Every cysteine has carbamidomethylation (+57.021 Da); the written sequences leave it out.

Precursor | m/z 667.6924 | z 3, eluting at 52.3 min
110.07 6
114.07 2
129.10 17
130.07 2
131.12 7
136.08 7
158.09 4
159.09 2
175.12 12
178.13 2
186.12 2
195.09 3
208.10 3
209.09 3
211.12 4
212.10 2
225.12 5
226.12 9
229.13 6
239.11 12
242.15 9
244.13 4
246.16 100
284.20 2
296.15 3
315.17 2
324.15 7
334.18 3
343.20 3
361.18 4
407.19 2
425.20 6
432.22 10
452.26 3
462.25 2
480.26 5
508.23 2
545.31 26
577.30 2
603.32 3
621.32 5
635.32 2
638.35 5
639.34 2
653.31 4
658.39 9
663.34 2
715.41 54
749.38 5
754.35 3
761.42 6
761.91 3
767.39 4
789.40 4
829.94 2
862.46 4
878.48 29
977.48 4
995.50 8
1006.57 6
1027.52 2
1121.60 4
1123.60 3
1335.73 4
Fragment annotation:
246.16,y2
715.41,y7
878.48,y8
545.31,y5
239.11,internal-TH
175.12,y1
432.22,y4
658.39,y6
242.15,b2
995.50,b8
324.15,internal-HW
136.08,Y immonium
425.20,internal-THW
229.13,y2-NH3
1006.57,y9
761.42,y13++
110.07,H immonium
225.12,b2-NH3
480.26,b4
749.38,b6-H2O
767.39,b6
862.46,b7-H2O
1335.73,y12
244.13,internal-DK
1121.60,y10
158.09,y1-NH3
361.18,y3
977.48,b8-H2O
211.12,internal-TH-CO
343.20,b3
296.15,internal-HW-CO
452.26,a4
1123.60,b9
462.25,b4-H2O
284.20,internal-GIL
159.09,W immonium
829.94,y14++
663.34,b11-H2O++
635.32,b10-NH3++
Possible identities:
- LQTHWTLDKYGILADAR (0.99)
Elemental formula: C91H141N25O26
Calculated mass: 2000.0480 Da
Mass error: +3.7 ppm
Share of listed intensity explained: 80%
Bonds covered: 15 of 16
Protein match: Fermitin family homolog 3 (FERMT3, Q86UX7)
Precursor neutral mass: 2000.055 Da
Stretches of unproven order: L1-Q2

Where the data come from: The sample was sourced from Homo sapiens. The peptide ions were fragmented by HCD.